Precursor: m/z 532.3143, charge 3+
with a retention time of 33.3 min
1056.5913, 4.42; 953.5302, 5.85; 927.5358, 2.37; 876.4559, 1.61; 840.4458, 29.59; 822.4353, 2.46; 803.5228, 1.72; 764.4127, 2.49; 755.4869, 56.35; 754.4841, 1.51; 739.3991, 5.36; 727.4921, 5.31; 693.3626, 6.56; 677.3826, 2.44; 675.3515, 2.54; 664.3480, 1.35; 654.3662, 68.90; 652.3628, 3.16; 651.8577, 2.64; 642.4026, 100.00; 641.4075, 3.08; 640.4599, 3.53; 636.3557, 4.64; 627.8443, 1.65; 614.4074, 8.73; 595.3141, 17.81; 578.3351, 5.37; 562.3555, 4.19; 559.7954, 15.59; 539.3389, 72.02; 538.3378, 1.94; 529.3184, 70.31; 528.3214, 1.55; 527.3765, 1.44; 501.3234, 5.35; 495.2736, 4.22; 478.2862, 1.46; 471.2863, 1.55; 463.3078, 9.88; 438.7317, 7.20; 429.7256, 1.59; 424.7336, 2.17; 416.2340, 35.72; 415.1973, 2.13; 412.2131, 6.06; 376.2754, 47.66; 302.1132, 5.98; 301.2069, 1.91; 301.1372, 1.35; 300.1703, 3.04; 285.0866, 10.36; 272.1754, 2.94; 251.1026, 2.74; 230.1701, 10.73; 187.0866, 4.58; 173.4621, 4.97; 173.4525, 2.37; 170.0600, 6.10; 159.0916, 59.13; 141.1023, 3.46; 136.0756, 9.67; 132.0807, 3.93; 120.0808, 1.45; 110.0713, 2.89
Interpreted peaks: 376.2754 [y1], 539.3389 [y2], 654.3662 [y3], 840.4458 [y4], 953.5302 [y5], 301.2069 [b1], 416.2340 [b2], 529.3184 [b3], 642.4026 [b4], 755.4869 [b5], 1056.5913 [b7], 636.3557 [y3-H2O], 822.4353 [y4-H2O], 412.2131 [y4-NH3++], 501.3234 [a3], 614.4074 [a4], 727.4921 [a5], 272.1754 [internal LW-CO], 300.1703 [internal LW], 302.1132 [internal WD], 415.1973 [internal LWD], 136.0756 [immonium Y], 159.0916 [immonium W], 230.1701 [intact tag]
Possible identities: {"[TMT6plex]-ADIILWDYK[TMT6plex]": "near certain, 99%"}
Elemental formula: C71[13C]8H121N13[15N]2O19; Precursor error: +2.4 ppm; Protein match: Cilia- and flagella-associated protein 52 (CFAP52, Q8N1V2); Residues: 91-99; Precursor neutral mass: 1593.921 Da

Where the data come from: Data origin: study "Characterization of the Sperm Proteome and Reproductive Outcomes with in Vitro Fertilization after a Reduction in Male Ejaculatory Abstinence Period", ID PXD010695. This one is from Homo sapiens. Sample conditions: material: sperm from semen; clinical group: normal. Proteolysis was carried out with trypsin. Acquisition: HCD on Orbitrap Fusion.